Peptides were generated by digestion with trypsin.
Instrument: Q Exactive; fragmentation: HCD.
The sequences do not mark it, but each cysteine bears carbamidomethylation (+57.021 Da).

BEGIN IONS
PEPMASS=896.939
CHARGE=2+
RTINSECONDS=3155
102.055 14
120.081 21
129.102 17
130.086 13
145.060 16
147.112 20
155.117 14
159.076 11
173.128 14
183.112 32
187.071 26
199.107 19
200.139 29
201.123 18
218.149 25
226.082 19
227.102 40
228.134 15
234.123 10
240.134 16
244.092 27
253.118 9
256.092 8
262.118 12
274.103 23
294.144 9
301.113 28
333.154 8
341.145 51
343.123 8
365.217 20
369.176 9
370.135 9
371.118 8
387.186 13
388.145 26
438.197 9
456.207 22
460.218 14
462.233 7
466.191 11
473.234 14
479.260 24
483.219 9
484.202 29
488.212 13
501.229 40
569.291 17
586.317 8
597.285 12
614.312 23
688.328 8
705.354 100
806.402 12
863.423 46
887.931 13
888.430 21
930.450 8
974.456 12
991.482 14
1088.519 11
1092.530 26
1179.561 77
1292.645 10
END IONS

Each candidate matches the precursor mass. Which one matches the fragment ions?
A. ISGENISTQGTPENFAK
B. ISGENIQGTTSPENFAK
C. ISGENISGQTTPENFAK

Choice A, ISGENISTQGTPENFAK.

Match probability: 99%
Peak annotations: immonium E 102.055, immonium F 120.081, y1-H2O 129.102, y1-NH3 130.086, SG internal 145.060, y1 147.112, GT internal 159.076, a2 173.128, b2-H2O 183.112, GE internal 187.071, TP internal 199.107, y2-H2O 200.139, b2 201.123, y2 218.149, EN-H2O internal 226.082, PE internal 227.102, NI internal 228.134, NF-CO internal 234.123, b3-H2O 240.134, EN internal 244.092, SGE-H2O internal 256.092, NF internal 262.118, SGE internal 274.103, GEN internal 301.113, NFA internal 333.154, PEN internal 341.145, y3 365.217, b4-H2O 369.176, b4 387.186, SGEN internal 388.145, y4-NH3 462.233, a5 473.234, y4 479.260, b5-H2O 483.219, b5-NH3 484.202, PENF internal 488.212, b5 501.229, a6 586.317, b6-NH3 597.285, b6 614.312, y6-NH3 688.328, y6 705.354, y7 806.402, y8 863.423, precursor-H2O++ 887.931, precursor-NH3++ 888.430, b9 930.450, y9-NH3 974.456, y9 991.482, b11 1088.519, y10 1092.530, y11 1179.561, y12 1292.645